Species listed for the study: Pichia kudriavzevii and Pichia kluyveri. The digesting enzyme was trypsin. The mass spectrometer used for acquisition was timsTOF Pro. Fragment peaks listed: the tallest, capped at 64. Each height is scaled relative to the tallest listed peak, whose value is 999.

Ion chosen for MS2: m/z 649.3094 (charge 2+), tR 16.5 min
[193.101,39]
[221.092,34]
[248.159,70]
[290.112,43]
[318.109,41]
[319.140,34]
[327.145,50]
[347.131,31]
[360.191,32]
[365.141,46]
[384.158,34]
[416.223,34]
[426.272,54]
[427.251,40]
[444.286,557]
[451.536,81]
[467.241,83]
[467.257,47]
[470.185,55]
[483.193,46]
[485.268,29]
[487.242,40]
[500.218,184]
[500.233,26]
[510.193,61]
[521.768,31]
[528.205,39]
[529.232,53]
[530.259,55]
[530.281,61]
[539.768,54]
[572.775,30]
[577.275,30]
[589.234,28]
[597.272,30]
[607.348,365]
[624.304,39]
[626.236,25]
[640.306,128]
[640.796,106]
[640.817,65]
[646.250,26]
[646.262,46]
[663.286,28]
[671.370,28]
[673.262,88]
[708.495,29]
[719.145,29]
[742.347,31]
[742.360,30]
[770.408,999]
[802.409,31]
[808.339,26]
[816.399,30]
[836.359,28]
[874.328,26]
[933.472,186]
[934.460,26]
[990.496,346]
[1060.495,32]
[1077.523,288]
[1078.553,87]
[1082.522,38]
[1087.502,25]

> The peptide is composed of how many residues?
Its length is 11 residues.

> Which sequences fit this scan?
GYSGYYYPVTK (very strong)

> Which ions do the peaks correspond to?
248.159 is y2; 444.286 is y4; 607.348 is y5; 770.408 is y6; 933.472 is y7; 467.241 is y7++; 990.496 is y8; 1077.523 is y9; 221.092 is b2; 365.141 is b4; 528.205 is b5; 426.272 is y4-H2O; 427.251 is y4-NH3; 487.242 is y8-NH3++; 1060.495 is y9-NH3; 530.259 is y9-H2O++; 290.112 is b3-H2O; 347.131 is b4-H2O; 510.193 is b5-H2O; 673.262 is b6-H2O; 640.306 is precursor-H2O++; 640.796 is precursor-NH3++; 360.191 is int YPV; 384.158 is int GYY

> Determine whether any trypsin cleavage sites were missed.
No.